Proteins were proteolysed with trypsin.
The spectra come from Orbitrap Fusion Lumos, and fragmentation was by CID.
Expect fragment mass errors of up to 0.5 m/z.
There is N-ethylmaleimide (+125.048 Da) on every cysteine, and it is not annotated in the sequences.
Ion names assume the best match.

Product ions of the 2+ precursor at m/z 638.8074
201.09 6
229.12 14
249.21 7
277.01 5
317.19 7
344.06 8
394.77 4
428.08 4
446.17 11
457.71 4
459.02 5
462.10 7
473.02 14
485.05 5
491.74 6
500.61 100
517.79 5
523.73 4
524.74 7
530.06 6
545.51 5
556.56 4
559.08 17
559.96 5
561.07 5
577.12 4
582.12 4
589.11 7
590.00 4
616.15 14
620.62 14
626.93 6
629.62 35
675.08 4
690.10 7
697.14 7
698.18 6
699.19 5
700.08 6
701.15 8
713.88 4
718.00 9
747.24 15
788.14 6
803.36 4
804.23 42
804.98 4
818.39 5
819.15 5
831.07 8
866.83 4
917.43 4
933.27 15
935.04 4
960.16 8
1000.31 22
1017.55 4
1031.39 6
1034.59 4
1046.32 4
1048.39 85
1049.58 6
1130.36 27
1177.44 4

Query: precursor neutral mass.
Neutral mass: 1275.600 Da; formula: (m/z − 1.00728) × 2.

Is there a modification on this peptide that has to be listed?
No, none.

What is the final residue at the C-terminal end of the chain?
K, lysine.

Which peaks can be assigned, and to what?
201.09 a2 | 229.12 b2 or y2-NH3 | 317.19 y3 | 344.06 b3 | 428.08 y4-H2O | 446.17 y4 | 473.02 b4 | 530.06 b5 | 559.08 y5 | 559.96 y5 iso1 | 629.62 precursor-H2O++ | 700.08 b7-H2O | 718.00 b7 | 747.24 y7 | 804.23 y8 | 831.07 b8 | 933.27 y9 | 960.16 b9 | 1048.39 y10 | 1049.58 y10 iso1 | 1130.36 b11 | 1177.44 y11

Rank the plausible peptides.
* VEDEGGMLEAVK | 99%

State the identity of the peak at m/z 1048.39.
That's y10 at m/z 1048.39, in other words the last 10 residues (DEGGMLEAVK), charge 1+.

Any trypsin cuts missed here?
No missed sites.

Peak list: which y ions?
y3, y4, y5, y7, y8, y9, y10 and y11.

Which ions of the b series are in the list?
b3, b4, b5, b7, b8, b9 and b11.